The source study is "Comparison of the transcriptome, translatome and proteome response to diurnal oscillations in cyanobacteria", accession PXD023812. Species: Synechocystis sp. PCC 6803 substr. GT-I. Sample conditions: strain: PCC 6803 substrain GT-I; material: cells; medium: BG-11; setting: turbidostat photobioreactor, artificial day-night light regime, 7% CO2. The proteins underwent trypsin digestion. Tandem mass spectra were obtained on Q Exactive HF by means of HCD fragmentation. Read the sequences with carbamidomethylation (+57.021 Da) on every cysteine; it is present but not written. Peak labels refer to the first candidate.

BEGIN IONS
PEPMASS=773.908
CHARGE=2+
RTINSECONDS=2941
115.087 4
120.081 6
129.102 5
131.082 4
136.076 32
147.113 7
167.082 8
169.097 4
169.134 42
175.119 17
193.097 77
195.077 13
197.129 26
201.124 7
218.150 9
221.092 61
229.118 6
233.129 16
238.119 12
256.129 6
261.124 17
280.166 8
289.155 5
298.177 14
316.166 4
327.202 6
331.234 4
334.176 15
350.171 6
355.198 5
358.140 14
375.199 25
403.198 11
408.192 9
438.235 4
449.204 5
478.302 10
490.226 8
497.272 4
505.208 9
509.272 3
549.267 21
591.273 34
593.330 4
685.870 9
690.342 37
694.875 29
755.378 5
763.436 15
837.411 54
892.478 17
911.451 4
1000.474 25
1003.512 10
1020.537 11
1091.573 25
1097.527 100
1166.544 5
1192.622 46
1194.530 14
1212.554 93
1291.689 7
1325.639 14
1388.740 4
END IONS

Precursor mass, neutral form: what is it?
Neutral mass: 1545.801 Da; formula: (m/z − 1.00728) × 2.

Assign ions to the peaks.
120.081 [imm. F], 129.102 [y1-H2O+], 131.082 [a2+], 147.113 [y1+], 201.124 [y2-NH3+], 218.150 [y2+], 238.119 [b3-H2O+], 256.129 [b3+], 280.166 [int TPV-H2O], 298.177 [int TPV], 327.202 [a4+], 331.234 [y3+], 355.198 [b4+], 438.235 [b5-H2O+], 478.302 [y4+], 497.272 [int PVTAQ], 509.272 [b6-H2O+], 593.330 [y5+], 685.870 [y13-H2O++], 694.875 [y13++], 763.436 [y7+], 892.478 [y8+], 1003.512 [y9-NH3+], 1020.537 [y9+], 1091.573 [y10+], 1192.622 [y11+], 1291.689 [y12+], 1388.740 [y13+]

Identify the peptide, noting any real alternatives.
- GTPVTAQEGLDFLAK (confidence 0.99)

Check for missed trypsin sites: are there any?
It has none.

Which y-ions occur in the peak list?
y1, y2, y3, y4, y5, y7, y8, y9, y10, y11, y12 and y13.